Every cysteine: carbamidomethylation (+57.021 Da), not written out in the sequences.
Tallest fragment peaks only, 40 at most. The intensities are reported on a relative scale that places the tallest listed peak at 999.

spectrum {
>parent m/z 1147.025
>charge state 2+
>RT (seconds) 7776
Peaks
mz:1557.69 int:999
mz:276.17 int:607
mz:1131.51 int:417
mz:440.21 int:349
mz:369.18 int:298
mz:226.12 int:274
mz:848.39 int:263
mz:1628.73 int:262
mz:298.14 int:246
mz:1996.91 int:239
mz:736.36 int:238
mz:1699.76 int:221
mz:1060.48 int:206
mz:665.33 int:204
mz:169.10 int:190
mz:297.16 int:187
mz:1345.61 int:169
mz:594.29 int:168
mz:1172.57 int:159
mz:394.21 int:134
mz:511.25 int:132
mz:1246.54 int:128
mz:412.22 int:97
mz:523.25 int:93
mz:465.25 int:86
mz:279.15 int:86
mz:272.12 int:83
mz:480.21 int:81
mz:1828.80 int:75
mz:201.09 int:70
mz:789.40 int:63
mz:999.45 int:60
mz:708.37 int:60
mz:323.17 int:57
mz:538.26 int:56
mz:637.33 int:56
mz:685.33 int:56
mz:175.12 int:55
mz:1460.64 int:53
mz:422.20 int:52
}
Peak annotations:
169.10,b2
175.12,y1
201.09,int AE
226.12,int PQ
272.12,int AEA
276.17,y2
279.15,b3-H2O
297.16,b3
298.14,int PAE
323.17,int PQP
369.18,int PAEA
394.21,b4
440.21,int PAEAA
465.25,b5
523.25,int PQPAE
538.26,y4
594.29,b6
637.33,a7
665.33,b7
685.33,y5
708.37,a8
736.36,b8
848.39,y6
1060.48,y8
1131.51,y9
1246.54,y10
1345.61,y11
1460.64,y12
1557.69,y13
1628.73,y14
1699.76,y15
1828.80,y16
1996.91,y18
Sequence: APQPAEAAPDVDAPDYFFDTR
Estimated confidence: 0.99
Mods: none | Elemental formula: C103H145N25O35 | Intensity explained: 91% | Bonds covered: 17 of 20 | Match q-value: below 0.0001 | Protein's organism: Leishmania tarentolae

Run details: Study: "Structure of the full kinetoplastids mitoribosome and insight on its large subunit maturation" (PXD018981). The study's record names Leishmania tarentolae and Trypanosoma cruzi cruzi. The digest was prepared with trypsin. Run on Q Exactive, fragmented with HCD.